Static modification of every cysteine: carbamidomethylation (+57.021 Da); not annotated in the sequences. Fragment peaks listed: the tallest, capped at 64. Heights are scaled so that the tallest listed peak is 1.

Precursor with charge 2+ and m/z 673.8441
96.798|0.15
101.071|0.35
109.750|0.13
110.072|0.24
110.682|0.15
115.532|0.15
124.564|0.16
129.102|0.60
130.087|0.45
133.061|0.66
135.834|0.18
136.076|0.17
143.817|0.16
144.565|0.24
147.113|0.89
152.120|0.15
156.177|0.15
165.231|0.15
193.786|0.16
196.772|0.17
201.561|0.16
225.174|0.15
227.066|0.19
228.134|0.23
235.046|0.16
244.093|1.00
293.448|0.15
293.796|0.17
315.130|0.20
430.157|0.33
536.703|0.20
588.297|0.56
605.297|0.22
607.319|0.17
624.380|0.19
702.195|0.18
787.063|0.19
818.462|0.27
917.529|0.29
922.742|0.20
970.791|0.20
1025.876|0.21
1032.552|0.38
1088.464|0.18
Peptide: DQADVKDLDSLK
Reliability: high
Mods: none; Elemental formula: C56H95N15O23; Error: +0.8 ppm; Intensity explained: 44%; Bonds covered: 5 of 11; Source protein: Phospholipase B-like (plbd1a, A0A8C4EM23); Protein positions: 427-438; Protein's organism: Dicentrarchus labrax; Order not fixed by the main ion series: D1-Q2, K6-L11
Ions assigned: 101.07 [imm Q], 129.10 [y1-H2O], 130.09 [y1-NH3], 147.11 [y1], 227.07 [b2-NH3], 244.09 [b2], 315.13 [b3], 430.16 [b4], 607.32 [y11-H2O²⁺], 818.46 [y7], 917.53 [y8], 1032.55 [y9]

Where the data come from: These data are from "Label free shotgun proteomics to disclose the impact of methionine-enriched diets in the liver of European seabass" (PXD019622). Sample from Dicentrarchus labrax. Conditions of this sample: material: liver; time: 85 days of feeding. The protein sample was treated with trypsin for digestion. For these measurements the instrument was Q Exactive.